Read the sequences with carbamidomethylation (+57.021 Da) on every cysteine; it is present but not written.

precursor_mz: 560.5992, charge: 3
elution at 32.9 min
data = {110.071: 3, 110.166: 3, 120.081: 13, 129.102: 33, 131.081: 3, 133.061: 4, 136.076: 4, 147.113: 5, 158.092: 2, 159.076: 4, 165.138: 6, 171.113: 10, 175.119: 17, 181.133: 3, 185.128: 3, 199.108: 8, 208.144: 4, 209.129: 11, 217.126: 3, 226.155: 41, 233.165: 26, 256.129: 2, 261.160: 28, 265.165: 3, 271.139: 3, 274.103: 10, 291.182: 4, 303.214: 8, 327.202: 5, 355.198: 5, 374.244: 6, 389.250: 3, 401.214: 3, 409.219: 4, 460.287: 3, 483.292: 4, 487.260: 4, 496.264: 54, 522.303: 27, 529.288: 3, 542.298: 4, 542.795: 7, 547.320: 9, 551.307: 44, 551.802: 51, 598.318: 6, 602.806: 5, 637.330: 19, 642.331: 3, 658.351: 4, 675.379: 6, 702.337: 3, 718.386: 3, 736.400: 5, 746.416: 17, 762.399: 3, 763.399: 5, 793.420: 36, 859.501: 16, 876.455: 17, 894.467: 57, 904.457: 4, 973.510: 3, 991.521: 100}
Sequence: TGDMATGAVSFHSDKR, high, 90%
Calculated mass: 1678.7733 Da
Share of listed intensity explained: 9%
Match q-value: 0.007
From protein: Predicted coiled-coil protein (A0A0F7STQ0)
Location: 103-118
Taxon: Phaffia rhodozyma
Observed mass: 1678.776 Da
Annotation: 110.071 Imm-H; 120.081 Imm-F; 131.081 a2; 158.092 y1-17; 159.076 b2; 175.119 y1; 274.103 b3; 303.214 y2; 401.214 y3-17; 487.260 y4-18; 602.806 y11^2; 642.331 y5
Probable co-eluting peptide: KPTGVDLYAR, charge 2, m/z 560.31; its peaks: 226.155 b2; 327.202 b3; 409.219 y3; 483.292 b5; 522.303 y4; 598.318 b6; 637.330 y5; 736.400 y6; 793.420 y7; 894.467 y8; 991.521 y9

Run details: Sample organism: Phaffia rhodozyma. The sample: strain: CBS 6938; genotype: wild type; material: cells; time: 12 h culture; extract: K-ε-GG ubiquitin remnant peptide enrichment. Protease: trypsin. Spectra were recorded on Q Exactive HF-X using HCD fragmentation.